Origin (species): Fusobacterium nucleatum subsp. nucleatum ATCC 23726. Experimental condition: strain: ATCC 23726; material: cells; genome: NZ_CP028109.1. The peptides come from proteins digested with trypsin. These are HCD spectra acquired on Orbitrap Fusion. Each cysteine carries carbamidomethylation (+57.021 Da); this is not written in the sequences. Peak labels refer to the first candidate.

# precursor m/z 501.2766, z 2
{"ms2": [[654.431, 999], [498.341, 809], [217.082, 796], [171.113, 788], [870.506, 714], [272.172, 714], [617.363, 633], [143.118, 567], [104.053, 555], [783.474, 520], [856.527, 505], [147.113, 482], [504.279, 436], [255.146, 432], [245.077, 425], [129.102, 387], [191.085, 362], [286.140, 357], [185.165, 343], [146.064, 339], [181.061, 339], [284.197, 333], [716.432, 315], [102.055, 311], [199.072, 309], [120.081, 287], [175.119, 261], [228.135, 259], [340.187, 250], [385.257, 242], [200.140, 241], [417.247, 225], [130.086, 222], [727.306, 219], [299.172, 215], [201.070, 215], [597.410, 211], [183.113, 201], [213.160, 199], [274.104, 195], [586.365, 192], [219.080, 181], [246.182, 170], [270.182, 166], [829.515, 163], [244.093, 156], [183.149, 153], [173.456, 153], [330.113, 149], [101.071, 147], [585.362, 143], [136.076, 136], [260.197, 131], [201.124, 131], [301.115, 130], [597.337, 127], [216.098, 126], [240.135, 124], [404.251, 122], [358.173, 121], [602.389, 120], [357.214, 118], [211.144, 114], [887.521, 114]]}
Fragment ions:
  654.431 y6
  498.341 y4
  870.506 y8
  272.172 y2
  104.053 imm(M)
  783.474 y7
  255.146 y2-17
  191.085 a2
  286.140 int EGV
  102.055 imm(E)
  175.119 y1
  385.257 y3
  201.070 b2-18
  597.410 y5
  274.104 int SEG
  219.080 b2
  270.182 int GVL
  330.113 b3-18
Proposed peptide: MSEGVLIPR (firm)
Mods: none
Chemical formula: C43H76N12O13S
Monoisotopic mass: 1000.5376 Da
Share of listed intensity explained: 38%
Backbone bonds with an ion: 8 of 8
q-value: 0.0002
From protein: Release factor glutamine methyltransferase (prmC, Q8R619)
Species: Fusobacterium nucleatum
Precursor neutral mass: 1000.539 Da
Order not shown by the fragments: none
Further peaks fit a co-eluting peptide: VALVLSGGGVK (2+, m/z 500.31): y1 147.113, b2 171.113, y2 246.182, b3 284.197, y5 417.247, y6 504.279, y7 617.363, y8 716.432, y9 829.515